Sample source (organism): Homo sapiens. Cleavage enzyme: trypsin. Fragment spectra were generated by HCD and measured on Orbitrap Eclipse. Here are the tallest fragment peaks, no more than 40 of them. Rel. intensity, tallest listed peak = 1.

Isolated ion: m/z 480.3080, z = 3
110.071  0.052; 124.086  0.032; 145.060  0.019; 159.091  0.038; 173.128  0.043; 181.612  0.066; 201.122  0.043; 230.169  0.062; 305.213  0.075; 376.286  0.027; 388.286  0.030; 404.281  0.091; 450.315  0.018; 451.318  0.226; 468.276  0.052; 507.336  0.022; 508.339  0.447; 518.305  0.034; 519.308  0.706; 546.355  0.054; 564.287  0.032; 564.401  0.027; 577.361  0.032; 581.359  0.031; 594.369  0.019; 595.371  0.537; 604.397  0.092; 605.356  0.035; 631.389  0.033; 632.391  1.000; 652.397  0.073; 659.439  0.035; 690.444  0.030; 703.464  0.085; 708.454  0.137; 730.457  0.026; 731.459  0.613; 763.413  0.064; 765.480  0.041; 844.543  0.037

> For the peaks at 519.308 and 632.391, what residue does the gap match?
Delta = 113.083; match: leucine or isoleucine (L/I) (residue mass 113.084).

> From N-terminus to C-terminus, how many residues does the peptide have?
Peptide length = 8 residues.

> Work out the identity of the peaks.
145.060 int SG; 173.128 int LS-CO; 201.122 int LS; 305.213 tag ion; 376.286 a1; 404.281 b1; 451.318 y1; 508.339 y2; 519.308 b2; 577.361 y3-H2O; 595.371 y3; 604.397 a3; 632.391 b3; 690.444 y4-H2O; 703.464 a4; 708.454 y4; 731.459 b4; 844.543 b5

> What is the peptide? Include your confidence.
1. [+304.2071]-VDLVLSGK[+304.2071] [0.99]

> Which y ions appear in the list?
y1, y2, y3 and y4.